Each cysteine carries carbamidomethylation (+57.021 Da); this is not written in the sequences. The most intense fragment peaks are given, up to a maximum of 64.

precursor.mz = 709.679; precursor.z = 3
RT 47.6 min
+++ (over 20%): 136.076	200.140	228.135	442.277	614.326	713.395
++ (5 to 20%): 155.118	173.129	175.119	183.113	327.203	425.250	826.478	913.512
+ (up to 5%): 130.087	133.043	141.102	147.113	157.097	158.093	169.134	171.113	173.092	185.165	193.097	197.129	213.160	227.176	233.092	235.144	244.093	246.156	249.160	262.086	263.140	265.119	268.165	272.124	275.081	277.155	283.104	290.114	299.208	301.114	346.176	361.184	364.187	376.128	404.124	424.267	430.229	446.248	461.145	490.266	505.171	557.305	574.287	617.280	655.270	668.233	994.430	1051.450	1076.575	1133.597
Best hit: NIVYTCNEGYSLVGDPVAR
Confidence: near certain, 99%
Modified residues: only the fixed ones
Formula: C92H143N25O31S
Theoretical neutral mass: 2126.0103 Da
Intensity explained: 88%
Bond coverage: 13 of 18
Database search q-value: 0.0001
Protein: Complement component C7 (C7, A0A9L0TLN0)
Protein positions: 807-825
Protein's organism: Equus caballus
Order not shown by the fragments: N1-I2, T5-E8, P16-V17
Fragment annotation: 175.119 y1; 246.156 y2; 442.277 y4; 557.305 y5; 614.326 y6; 713.395 y7; 826.478 y8; 913.512 y9; 1076.575 y10; 1133.597 y11; 228.135 b2; 327.203 b3; 490.266 b4; 994.430 b8; 1051.450 b9; 158.093 y1-NH3; 424.267 y4-H2O; 425.250 y4-NH3; 574.287 b5-NH3; 200.140 a2; 299.208 a3; 157.097 internal VG; 169.134 internal PV-CO; 171.113 internal VA; 185.165 internal IV-CO; 197.129 internal PV; 213.160 internal IV; 235.144 internal VY-CO; 244.093 internal NE; 262.086 internal TC; 263.140 internal VY; 265.119 internal YT; 268.165 internal PVA; 272.124 internal VGD; 275.081 internal CN; 283.104 internal NEG-H2O; 301.114 internal NEG; 346.176 internal VYT-H2O; 364.187 internal VYT; 376.128 internal TCN; 404.124 internal CNE; 461.145 internal CNEG; 505.171 internal TCNE; 133.043 immonium C(cam); 136.076 immonium Y

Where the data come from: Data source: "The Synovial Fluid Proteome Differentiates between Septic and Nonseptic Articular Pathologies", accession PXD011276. The sample was sourced from Equus caballus. Synovial fluid treated with hyaluronidase, low-abundance proteins enriched with ProteoMiner beads, on-bead trypsin digestion with RapiGest; nano-LC C18 2 h gradient, Q Exactive HF positive DDA top12 HCD; Progenesis QI label-free quantification. Experimental condition: material: synovial fluid; health: healthy; collection: post mortem, abattoir; extract: ProteoMiner low-abundance protein enrichment, on-bead tryptic digest. Protein digestion was performed with trypsin.